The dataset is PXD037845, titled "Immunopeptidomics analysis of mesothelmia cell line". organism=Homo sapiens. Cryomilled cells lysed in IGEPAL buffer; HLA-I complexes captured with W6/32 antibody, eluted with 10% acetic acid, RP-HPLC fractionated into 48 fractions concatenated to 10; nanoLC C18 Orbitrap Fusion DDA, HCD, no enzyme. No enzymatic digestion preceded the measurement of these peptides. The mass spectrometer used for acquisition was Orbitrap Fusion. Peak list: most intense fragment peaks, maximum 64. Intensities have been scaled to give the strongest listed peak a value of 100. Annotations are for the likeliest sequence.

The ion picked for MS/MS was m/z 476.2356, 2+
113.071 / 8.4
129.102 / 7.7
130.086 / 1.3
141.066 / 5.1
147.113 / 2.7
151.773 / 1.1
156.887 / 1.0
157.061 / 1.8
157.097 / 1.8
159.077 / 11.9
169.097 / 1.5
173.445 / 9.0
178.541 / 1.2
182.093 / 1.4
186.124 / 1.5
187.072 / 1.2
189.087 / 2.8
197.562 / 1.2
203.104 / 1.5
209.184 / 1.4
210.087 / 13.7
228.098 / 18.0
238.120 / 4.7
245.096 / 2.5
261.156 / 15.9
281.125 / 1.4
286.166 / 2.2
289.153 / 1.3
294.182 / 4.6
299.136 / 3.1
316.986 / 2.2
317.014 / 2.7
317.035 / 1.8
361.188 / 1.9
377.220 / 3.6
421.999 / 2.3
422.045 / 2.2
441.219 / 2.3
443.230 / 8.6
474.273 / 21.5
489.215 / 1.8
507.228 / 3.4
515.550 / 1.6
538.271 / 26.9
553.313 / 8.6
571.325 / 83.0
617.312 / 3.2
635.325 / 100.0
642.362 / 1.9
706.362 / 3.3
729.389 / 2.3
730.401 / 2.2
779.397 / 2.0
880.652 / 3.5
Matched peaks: y5 = 635.325, y5-CH4SO = 571.325, y4 = 538.271, y4-CH4SO = 474.273, b3-H2O = 228.098, b2 = 159.077, y1-H2O = 129.102, b2-H2O = 141.066, y2 = 294.182, y3-CH4SO = 377.220, y6 = 706.362, b4-H2O = 299.136, y1 = 147.113, int(PM[Oxidation]) = 245.096, y3 = 441.219, y6-CH4SO = 642.362, int(PPM[Oxidation]F) = 489.215, int(AP) = 169.097, y1-NH3 = 130.086
Candidate sequences:
1. ASSAPPM[Oxidation]FK | 99%
Mods: oxidation on M7
Monoisotopic mass: 950.4532 Da
Intensity explained: 71%
Bond coverage: 7 of 8
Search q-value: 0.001
Source protein: Nuclear envelope pore membrane protein POM 121 (POM121, Q96HA1)
Species: Homo sapiens